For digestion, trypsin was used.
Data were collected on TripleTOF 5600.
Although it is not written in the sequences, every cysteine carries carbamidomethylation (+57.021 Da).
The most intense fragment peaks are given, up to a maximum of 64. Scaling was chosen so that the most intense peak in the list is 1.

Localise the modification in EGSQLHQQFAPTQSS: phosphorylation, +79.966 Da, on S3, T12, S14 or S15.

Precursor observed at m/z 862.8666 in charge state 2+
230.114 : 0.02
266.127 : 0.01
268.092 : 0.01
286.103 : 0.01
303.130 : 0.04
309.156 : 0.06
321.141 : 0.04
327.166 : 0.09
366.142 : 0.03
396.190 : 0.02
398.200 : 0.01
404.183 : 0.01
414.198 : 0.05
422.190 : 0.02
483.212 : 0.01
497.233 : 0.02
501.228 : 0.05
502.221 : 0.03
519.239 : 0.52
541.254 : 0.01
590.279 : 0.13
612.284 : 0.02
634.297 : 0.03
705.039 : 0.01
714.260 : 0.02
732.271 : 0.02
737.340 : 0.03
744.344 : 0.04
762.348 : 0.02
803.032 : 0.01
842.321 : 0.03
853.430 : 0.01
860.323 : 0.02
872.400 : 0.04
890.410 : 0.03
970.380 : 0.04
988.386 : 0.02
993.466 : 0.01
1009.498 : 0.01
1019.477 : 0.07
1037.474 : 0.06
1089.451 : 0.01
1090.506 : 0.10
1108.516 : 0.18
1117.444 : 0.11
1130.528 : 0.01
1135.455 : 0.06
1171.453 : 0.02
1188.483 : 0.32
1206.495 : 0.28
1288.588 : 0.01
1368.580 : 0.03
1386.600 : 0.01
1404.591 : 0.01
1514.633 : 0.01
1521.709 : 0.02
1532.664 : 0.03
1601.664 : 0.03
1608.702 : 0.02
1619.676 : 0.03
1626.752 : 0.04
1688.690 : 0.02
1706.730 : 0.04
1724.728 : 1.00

Position of the modification: S3. Written out: EGS[+79.9663]QLHQQFAPTQSS. The fragment evidence, y6+ at 590.279, b9+ at 1135.455 and b10+ at 1206.495, agrees with S3 but not with T12. The signal assigned to y6+ at 590.279, b9+ at 1135.455 and b10+ at 1206.495 is compatible with S3 and not with S14. Agreement with y6+ at 590.279, b9+ at 1135.455 and b10+ at 1206.495 is found for S3 but not for S15.

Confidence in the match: very high, 99%
Identified fragments:
- 230.114: internal TQ
- 266.127: internal HQ
- 303.130: y3-H2O+
- 309.156: internal PTQ-H2O
- 321.141: y3+
- 327.166: internal PTQ
- 404.183: y4-H2O+
- 414.198: internal PTQS
- 422.190: y4+
- 497.233: b5-H3PO4+
- 501.228: y5-H2O+
- 502.221: y5-NH3+
- 519.239: y5+
- 541.254: internal HQQF
- 590.279: y6+
- 634.297: b6-H3PO4+
- 714.260: b6-H2O+
- 732.271: b6+
- 737.340: y7+
- 762.348: b7-H3PO4+
- 842.321: b7-H2O+
- 860.323: b7+
- 890.410: b8-H3PO4+
- 970.380: b8-H2O+
- 988.386: b8+
- 993.466: y9+
- 1037.474: b9-H3PO4+
- 1108.516: b10-H3PO4+
- 1117.444: b9-H2O+
- 1130.528: y10+
- 1135.455: b9+
- 1188.483: b10-H2O+
- 1206.495: b10+
- 1386.600: b12-H2O+
- 1404.591: b12+
- 1514.633: b13-H2O+
- 1521.709: b14-H3PO4+
- 1532.664: b13+
- 1601.664: b14-H2O+
- 1619.676: b14+
- 1724.728: p+